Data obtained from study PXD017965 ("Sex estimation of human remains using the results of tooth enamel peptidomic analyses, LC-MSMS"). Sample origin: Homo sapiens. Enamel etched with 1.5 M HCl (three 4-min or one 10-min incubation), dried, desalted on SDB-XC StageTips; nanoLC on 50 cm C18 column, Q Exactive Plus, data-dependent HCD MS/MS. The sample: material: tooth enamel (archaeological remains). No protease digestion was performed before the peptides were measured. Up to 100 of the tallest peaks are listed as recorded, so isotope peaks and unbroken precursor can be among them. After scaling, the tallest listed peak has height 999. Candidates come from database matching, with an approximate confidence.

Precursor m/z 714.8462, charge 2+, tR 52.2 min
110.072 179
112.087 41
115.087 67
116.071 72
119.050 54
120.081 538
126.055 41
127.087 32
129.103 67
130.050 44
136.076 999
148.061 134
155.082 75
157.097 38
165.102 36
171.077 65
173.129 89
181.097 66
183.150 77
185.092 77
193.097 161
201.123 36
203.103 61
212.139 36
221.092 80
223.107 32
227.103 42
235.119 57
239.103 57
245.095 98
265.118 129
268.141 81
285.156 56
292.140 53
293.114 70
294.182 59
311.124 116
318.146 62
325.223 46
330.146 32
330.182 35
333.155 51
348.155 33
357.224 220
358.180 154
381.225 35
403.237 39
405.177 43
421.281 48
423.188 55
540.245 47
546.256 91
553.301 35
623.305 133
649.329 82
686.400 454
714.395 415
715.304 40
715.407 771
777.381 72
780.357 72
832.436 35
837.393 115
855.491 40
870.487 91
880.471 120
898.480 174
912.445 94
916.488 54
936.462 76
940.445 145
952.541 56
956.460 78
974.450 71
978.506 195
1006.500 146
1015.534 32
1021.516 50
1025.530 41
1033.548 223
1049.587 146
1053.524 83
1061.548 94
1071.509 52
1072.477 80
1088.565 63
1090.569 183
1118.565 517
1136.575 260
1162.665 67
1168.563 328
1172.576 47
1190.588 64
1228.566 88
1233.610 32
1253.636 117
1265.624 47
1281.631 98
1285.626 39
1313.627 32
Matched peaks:
148.061  y1
311.124  y2
1228.566  y10
201.123  b2
357.224  b3
898.480  b8
1061.548  b9
1118.565  b10
1281.631  b11
130.050  y1-H2O
293.114  y2-H2O
880.471  b8-H2O
173.129  a2
870.487  a8
1033.548  a9
1090.569  a10
1253.636  a11
330.146  internal YPS-H2O
348.155  internal YPS
358.180  internal PPY
405.177  internal PSYG
112.087  Imm-R-NH3
136.076  Imm-Y
Peptide call: SIRPPYPSYGYE
How sure: 0.99
Elemental formula: C67H93N15O20 | Calculated monoisotopic mass: 1427.6721 Da | Bond coverage: 6 of 11 | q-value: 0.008 | Protein's organism: Homo sapiens